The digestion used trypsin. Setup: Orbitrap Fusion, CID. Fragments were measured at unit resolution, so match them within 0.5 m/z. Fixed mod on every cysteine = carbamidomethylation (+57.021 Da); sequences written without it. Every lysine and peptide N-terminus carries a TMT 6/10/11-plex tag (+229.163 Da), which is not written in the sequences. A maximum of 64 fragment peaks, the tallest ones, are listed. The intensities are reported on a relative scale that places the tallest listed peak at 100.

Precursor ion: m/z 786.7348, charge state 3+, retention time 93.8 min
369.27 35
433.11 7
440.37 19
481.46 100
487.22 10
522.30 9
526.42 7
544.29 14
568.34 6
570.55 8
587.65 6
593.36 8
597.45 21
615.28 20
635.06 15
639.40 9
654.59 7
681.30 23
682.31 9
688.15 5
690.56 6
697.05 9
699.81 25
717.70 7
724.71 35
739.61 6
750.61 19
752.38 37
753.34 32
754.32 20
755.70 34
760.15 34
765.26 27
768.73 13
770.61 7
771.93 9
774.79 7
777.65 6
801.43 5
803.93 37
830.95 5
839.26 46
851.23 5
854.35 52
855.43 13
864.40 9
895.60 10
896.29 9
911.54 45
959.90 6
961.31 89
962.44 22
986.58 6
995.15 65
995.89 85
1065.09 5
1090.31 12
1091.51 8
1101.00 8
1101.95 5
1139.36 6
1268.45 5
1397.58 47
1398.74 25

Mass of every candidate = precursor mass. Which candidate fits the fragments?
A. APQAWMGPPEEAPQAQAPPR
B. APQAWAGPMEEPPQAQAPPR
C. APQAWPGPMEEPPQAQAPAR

B = APQAWAGPMEEPPQAQAPPR.

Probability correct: 99%
Explained peaks: 369.27 [y3] | 440.37 [y4] | 481.46 [y9^2] | 526.42 [b3] | 568.34 [y5] | 597.45 [b4] | 635.06 [b10^2] | 639.40 [y6] | 690.56 [b11-H2O^2] | 699.81 [b11^2] | 724.71 [y13^2] | 854.35 [b6] | 855.43 [b6 M+1] | 864.40 [y8] | 896.29 [b15^2] | 911.54 [b7] | 961.31 [y9] | 962.44 [y9 M+1] | 986.58 [b17-H2O^2] | 995.89 [b17^2] | 1397.58 [b11] | 1398.74 [b11 M+1]